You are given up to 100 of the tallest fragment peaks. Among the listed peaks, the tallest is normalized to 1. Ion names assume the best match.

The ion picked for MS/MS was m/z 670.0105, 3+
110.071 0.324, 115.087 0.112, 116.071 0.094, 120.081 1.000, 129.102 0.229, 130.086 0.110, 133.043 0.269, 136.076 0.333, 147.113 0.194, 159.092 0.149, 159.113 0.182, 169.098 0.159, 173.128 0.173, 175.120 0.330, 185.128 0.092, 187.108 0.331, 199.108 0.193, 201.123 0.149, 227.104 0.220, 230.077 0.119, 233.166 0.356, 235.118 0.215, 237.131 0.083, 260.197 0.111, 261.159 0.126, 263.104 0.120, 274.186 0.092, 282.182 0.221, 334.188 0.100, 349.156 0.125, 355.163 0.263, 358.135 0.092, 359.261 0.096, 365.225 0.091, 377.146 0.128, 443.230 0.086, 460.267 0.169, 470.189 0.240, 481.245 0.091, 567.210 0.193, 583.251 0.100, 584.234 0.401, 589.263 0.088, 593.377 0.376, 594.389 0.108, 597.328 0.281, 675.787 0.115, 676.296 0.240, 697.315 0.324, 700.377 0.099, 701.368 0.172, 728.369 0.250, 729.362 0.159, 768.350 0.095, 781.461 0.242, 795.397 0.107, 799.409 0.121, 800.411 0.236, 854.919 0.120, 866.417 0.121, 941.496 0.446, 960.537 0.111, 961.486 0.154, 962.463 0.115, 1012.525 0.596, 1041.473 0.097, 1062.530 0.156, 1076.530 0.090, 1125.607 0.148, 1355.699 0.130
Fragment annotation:
ion	m/z
imm(H)	110.071
y1-H2O	129.102
y1-NH3	130.086
imm(C(cam))	133.043
y1	147.113
a2	159.113
b2-H2O	169.098
b2	187.108
y2	260.197
b3-H2O	282.182
internal-PHV	334.188
internal-PEQ	355.163
internal-QDN	358.135
y3	359.261
internal-PEQD	470.189
internal-PEQDN	584.234
y5	593.377
internal-PEQDNI	697.315
y7	781.461
y15^2	854.919
y8	941.496
y9	1012.525
y10	1125.607
What it could be:
1) VSIPEQDNIAC(cam)TSPHVLK, confident
Matched intensity: 41%; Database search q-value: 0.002; Protein: Immunoglobulin superfamily containing leucine-rich repeat protein (ISLR, O14498); Position in protein: 200-217; Taxon: Homo sapiens; Precursor neutral mass: 2007.010 Da

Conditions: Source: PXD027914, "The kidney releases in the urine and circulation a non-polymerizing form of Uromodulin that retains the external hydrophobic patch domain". Taxon: Homo sapiens. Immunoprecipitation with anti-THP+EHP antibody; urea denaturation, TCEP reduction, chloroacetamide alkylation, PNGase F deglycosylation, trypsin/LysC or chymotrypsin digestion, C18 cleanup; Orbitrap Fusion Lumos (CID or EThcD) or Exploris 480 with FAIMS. Recorded for this sample: material: urine; method: Orbitrap Exploris 480, FAIMS 3 compensation voltages, 180 min gradient. The protein sample was treated with trypsin for digestion. Dissociation method: HCD.